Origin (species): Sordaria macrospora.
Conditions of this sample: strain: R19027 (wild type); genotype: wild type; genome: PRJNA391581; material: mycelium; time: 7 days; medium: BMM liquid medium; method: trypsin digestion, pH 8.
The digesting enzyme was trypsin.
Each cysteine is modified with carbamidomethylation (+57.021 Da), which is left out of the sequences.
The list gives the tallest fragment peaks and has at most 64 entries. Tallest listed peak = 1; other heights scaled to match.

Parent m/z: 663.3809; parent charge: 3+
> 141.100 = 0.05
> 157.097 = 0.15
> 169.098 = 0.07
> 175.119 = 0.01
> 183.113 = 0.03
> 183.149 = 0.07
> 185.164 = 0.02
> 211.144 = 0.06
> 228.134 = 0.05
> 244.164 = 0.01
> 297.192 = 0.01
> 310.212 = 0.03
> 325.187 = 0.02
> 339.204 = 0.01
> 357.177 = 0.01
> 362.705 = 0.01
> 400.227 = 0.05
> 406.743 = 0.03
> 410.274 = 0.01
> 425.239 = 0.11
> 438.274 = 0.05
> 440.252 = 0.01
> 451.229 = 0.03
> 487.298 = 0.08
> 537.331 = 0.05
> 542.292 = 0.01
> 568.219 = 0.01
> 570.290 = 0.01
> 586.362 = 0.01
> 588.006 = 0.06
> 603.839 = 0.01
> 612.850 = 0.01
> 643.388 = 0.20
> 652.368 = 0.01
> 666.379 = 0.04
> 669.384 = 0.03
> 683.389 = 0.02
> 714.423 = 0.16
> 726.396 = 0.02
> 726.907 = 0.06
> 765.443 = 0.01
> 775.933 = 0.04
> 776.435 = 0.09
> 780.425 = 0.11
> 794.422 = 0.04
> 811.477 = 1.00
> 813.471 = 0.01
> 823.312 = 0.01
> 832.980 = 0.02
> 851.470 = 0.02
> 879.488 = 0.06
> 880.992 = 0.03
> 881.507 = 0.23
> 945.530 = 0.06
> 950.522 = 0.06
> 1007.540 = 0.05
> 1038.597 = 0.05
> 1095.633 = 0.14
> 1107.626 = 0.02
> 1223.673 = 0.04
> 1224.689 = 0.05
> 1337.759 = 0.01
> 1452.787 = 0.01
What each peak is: 244.164 -> y2; 487.298 -> y4; 586.362 -> y5; 643.388 -> y6; 714.423 -> y7; 811.477 -> y8; 1038.597 -> y11; 1095.633 -> y12; 1223.673 -> y13; 726.396 -> y15++; 775.933 -> y16++; 880.992 -> y18++; 157.097 -> b2; 228.134 -> b3; 325.187 -> b4; 438.274 -> b5; 537.331 -> b6; 652.368 -> b7; 765.443 -> b8; 950.522 -> b10; 1007.540 -> b11; 603.839 -> y13-NH3++; 297.192 -> a4; 410.274 -> a5; 141.100 -> internal AP-CO; 169.098 -> internal AP; 183.149 -> internal PL-CO; 211.144 -> internal PL; 310.212 -> internal PLV; 339.204 -> internal GAPL; 357.177 -> internal DIQ; 400.227 -> internal GVSR; 425.239 -> internal PLVD; 666.379 -> internal PLVDIQ
Candidate: VGAPLVDIQGGVAPAGVSRPK
ID confidence: secure
Other candidates: -
PTMs: none | Theoretical neutral mass: 1987.1215 Da | Error: -0.3 ppm | Backbone bonds with an ion: 16 of 20 | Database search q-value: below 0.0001 | Observed mass: 1987.121 Da | Termini: one end was not made by the enzyme | Residues the ladder does not order: V1-G2, V12-A13, S18-R19, P20-K21